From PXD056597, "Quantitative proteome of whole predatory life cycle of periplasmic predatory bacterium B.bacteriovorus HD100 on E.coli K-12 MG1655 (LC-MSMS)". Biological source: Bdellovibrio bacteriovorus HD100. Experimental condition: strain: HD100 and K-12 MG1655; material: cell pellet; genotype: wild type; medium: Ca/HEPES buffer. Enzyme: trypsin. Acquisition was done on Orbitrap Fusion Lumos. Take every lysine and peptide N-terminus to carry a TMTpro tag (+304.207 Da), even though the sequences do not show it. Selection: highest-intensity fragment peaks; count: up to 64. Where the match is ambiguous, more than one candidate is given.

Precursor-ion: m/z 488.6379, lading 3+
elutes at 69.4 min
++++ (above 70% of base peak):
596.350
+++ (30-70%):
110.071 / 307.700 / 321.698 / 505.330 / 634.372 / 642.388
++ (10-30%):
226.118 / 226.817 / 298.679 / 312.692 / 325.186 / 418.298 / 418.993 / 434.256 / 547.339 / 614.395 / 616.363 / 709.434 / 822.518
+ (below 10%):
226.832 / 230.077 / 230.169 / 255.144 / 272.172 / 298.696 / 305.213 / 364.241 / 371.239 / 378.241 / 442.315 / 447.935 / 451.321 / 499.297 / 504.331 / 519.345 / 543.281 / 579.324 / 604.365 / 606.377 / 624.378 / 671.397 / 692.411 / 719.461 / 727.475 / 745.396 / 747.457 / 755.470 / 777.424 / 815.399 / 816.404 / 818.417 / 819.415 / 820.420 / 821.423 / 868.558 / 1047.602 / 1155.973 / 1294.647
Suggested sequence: LSHLLPQVPR
Certainty: confident, 99%
Also possible: none close
Calculated monoisotopic mass: 1462.8945 Da
Error: -1.8 ppm
Explained intensity: 69%
Bond coverage: 8 of 9
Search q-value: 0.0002
Annotated peaks:
ion	m/z
y2	272.172
y3	371.239
y4	499.297
y5	596.350
y5^2	298.679
y6	709.434
y7	822.518
b1	418.298
b2	505.330
b3	642.388
b3^2	321.698
b4	755.470
b4^2	378.241
b5	868.558
b7^2	547.339
y2-NH3	255.144
y5-NH3	579.324
y6-NH3	692.411
b3-H2O	624.378
b3-H2O^2	312.692
a3	614.395
a4	727.475
int. PQ	226.118
int. PQV	325.186
imm H	110.071
cleaved tag	305.213